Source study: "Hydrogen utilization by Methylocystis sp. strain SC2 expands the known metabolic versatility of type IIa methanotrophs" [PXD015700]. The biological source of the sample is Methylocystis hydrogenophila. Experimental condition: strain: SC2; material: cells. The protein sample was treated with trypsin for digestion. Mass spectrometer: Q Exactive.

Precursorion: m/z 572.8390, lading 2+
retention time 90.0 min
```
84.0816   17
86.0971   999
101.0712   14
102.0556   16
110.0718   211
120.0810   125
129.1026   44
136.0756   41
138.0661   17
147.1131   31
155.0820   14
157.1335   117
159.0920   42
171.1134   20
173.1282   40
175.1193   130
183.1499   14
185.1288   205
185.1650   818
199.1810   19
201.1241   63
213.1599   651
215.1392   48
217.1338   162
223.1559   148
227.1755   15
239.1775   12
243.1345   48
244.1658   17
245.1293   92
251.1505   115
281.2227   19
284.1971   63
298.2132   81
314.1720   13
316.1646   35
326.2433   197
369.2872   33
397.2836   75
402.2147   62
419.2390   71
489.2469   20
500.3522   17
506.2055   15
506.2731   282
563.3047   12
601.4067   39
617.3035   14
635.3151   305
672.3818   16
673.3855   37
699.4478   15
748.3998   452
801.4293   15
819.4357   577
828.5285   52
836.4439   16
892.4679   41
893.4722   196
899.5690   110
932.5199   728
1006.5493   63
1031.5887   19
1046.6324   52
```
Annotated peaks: 175.1193 -> y1 | 419.2390 -> y3 | 506.2731 -> y4 | 635.3151 -> y5 | 748.3998 -> y6 | 819.4357 -> y7 | 932.5199 -> y8 | 1031.5887 -> y9 | 213.1599 -> b2 | 326.2433 -> b3 | 397.2836 -> b4 | 402.2147 -> y3-NH3 | 489.2469 -> y4-NH3 | 617.3035 -> y5-H2O | 801.4293 -> y7-H2O | 185.1650 -> a2 | 369.2872 -> a4 | 157.1335 -> int. LA-CO | 185.1288 -> int. LA | 215.1392 -> int. LE-CO | 217.1338 -> int. PF-CO | 243.1345 -> int. LE | 245.1293 -> int. PF | 284.1971 -> int. VLA | 298.2132 -> int. LAL | 314.1720 -> int. ALE | 86.0971 -> L/I immonium | 102.0556 -> E immonium | 120.0810 -> F immonium
Candidate sequences:
  LVLALESPFR - near certain, 99%
Modifications: none
Formula: C54H89N13O14
Mass error: -1.5 ppm
Intensity explained: 80%
Bond coverage: 8 of 9
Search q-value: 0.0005
Observed mass: 1143.663 Da
Residues the ladder does not order: P8-F9